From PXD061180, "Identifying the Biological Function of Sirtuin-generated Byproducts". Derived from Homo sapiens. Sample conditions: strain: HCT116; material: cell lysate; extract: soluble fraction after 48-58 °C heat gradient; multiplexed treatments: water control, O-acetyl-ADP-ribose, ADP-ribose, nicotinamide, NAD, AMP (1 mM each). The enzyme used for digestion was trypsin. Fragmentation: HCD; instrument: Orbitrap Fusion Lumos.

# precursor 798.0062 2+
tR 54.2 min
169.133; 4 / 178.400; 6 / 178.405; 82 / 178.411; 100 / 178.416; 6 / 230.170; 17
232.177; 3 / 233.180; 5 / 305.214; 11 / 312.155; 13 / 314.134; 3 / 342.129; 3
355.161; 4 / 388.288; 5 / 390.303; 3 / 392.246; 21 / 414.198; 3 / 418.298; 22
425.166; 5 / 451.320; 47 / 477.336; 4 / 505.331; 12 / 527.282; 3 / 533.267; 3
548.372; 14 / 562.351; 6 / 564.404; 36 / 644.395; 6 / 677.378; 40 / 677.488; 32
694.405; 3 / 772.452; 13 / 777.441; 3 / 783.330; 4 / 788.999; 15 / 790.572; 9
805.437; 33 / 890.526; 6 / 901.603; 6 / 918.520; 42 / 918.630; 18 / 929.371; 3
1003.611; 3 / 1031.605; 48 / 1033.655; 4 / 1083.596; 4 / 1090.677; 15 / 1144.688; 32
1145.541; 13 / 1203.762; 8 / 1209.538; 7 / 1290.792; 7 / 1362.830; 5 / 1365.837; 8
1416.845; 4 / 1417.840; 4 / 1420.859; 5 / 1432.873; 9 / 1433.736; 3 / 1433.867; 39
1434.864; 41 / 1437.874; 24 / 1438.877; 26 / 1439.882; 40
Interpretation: (tmtpro)-SIGDQIILK(tmtpro)
Chance of being right: 99%
Modifications: a TMTpro tag on the N-terminus and a TMTpro tag on K9
Chemical formula: C60[13C]14H129N13[15N]4O20
Error: +1.7 ppm
Explained intensity: 44%
Bonds covered: 8 of 8
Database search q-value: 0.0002
Neutral mass: 1593.998 Da
Residues whose order the peaks leave open: none
Peak identities:
451.320 y(1)+
564.404 y(2)+
677.488 y(3)+
790.572 y(4)+
918.630 y(5)+
1033.655 y(6)+
1090.677 y(7)+
1203.762 y(8)+
392.246 b(1)+
505.331 b(2)+
562.351 b(3)+
677.378 b(4)+
805.437 b(5)+
918.520 b(6)+
1031.605 b(7)+
1144.688 b(8)+
901.603 y(5)-NH3+
477.336 a(2)+
777.441 a(5)+
890.526 a(6)+
1003.611 a(7)+
788.999 precursor-H2O++
414.198 internal IGDQ
305.214 tag ion